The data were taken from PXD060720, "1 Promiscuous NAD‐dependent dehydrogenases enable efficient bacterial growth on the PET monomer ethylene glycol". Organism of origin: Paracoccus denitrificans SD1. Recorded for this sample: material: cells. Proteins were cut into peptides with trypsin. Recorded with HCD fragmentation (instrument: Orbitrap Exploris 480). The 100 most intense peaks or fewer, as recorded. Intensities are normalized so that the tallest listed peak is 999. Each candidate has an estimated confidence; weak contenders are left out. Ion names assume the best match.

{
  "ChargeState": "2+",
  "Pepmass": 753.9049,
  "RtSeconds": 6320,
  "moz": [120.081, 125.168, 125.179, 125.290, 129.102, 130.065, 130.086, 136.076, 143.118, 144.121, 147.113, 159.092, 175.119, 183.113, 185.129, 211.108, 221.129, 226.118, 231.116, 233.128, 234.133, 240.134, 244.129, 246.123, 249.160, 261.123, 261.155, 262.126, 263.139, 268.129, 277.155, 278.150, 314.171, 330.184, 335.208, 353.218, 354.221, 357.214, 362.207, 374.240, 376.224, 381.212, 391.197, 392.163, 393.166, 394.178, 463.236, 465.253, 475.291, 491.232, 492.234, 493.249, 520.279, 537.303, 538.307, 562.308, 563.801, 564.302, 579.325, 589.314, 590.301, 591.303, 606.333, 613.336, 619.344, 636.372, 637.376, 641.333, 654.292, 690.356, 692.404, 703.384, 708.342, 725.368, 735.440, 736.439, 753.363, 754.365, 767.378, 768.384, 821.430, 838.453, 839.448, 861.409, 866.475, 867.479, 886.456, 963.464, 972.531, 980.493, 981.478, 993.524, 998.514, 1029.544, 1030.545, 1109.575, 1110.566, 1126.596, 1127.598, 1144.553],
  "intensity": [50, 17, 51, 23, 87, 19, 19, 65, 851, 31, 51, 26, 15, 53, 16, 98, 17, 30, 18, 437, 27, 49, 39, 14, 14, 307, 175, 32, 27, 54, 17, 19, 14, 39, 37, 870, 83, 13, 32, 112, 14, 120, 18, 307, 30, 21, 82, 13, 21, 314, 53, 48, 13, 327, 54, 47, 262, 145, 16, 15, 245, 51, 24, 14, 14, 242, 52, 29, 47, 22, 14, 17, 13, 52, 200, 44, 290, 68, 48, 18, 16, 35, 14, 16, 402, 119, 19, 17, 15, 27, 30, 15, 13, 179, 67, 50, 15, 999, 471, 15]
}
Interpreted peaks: 147.113 is y1 +K, 261.155 is y2 +N, 374.240 is y3 +L, 537.303 is y4 +Y, 636.372 is y5 +V, 735.440 is y6 +V, 866.475 is y7 +M, 1029.544 is y8 +Y, 1126.596 is y9 +P, 563.801 is y9++, 211.108 is b2 +[-17.0265]-QV, 268.129 is b3 +G, 381.212 is b4 +I, 641.333 is b6 +PY, 129.102 is y1-H2O, 130.086 is y1-NH3, 244.129 is y2-NH3, 357.214 is y3-NH3, 520.279 is y4-NH3, 619.344 is y5-NH3, 1109.575 is y9-NH3, 183.113 is a2, 240.134 is a3, 353.218 is a4, 613.336 is a6, 231.116 is internal MV, 233.128 is internal PY-CO, 249.160 is internal YL-CO, 261.123 is internal PY, 263.139 is internal VY, 277.155 is internal YL, 330.184 is internal MVV, 362.207 is internal VVY, 376.224 is internal VYL, 391.197 is internal YLN, 392.163 is internal PYM, 394.178 is internal YMV, 475.291 is internal VVYL, 491.232 is internal PYMV, 493.249 is internal YMVV, 590.301 is internal PYMVV, 753.363 is internal PYMVVY, 136.076 is imm. Y, 234.133 is internal PY-CO isotope, 262.126 is internal PY isotope, 354.221 is a4 isotope, 393.166 is internal PYM isotope, 492.234 is internal PYMV isotope, 538.307 is y4 isotope, 564.302 is y9++ isotope, 591.303 is internal PYMVV isotope, 637.376 is y5 isotope, 736.439 is y6 isotope, 754.365 is internal PYMVVY isotope, 867.479 is y7 isotope, 1030.545 is y8 isotope, 1127.598 is y9 isotope
Leading candidate: [-17.0265]-QVGIPYMVVYLNK (0.99)
Formula: C72H111N15O18S | Calculated monoisotopic mass: 1505.7952 Da | Precursor error: +0.0 ppm | Share of listed intensity explained: 81% | Bonds covered: 11 of 12 | Source protein: Elongation factor Tu (tuf1, A1B002) | Protein positions: 120-132 | Precursor neutral mass: 1505.795 Da | Residues whose order the peaks leave open: Q1-V2